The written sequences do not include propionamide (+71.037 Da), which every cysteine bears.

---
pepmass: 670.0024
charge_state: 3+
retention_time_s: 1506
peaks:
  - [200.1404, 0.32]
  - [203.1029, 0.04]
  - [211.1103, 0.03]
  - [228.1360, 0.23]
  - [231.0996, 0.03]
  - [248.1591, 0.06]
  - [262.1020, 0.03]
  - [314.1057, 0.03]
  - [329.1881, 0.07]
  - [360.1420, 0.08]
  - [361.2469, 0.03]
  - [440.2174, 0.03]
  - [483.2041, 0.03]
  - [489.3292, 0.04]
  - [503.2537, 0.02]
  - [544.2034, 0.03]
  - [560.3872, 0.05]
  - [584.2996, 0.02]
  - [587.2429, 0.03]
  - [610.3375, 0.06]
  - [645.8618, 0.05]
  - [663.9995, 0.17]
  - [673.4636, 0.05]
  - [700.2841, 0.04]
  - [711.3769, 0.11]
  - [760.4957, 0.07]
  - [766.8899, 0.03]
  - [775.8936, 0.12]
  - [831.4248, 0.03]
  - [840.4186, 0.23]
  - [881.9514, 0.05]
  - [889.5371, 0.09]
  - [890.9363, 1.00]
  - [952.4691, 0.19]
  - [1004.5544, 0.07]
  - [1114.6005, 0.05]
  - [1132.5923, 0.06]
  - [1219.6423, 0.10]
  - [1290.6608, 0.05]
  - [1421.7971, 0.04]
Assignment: NLTEEMASQDESIAKLTK
How sure: 50%
Alternative assignments: NLTEEMASQDESLAKLTK - 50%
Measured neutral mass: 2006.985 Da
Matched peaks under the best match:
| m/z | ion |
|---|---|
| 248.1591 | y2 |
| 361.2469 | y3 |
| 560.3872 | y5 |
| 673.4636 | y6 |
| 760.4957 | y7 |
| 889.5371 | y8 |
| 1004.5544 | y9 |
| 1219.6423 | y11 |
| 610.3375 | y11++ |
| 711.3769 | y13++ |
| 775.8936 | y14++ |
| 840.4186 | y15++ |
| 890.9363 | y16++ |
| 228.1360 | b2 |
| 329.1881 | b3 |
| 1114.6005 | y10-H2O |
| 766.8899 | y14-H2O++ |
| 211.1103 | b2-NH3 |
| 440.2174 | b4-H2O |
| 700.2841 | b6-H2O |
| 200.1404 | a2 |
| 663.9995 | precursor-H2O+++ |
| 203.1029 | internal TE-CO |
| 231.0996 | internal TE |
| 360.1420 | internal TEE |

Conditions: Sample from Dicentrarchus labrax. The sample: run type: pooled QC. Digested with trypsin. Which instrument? TripleTOF 5600.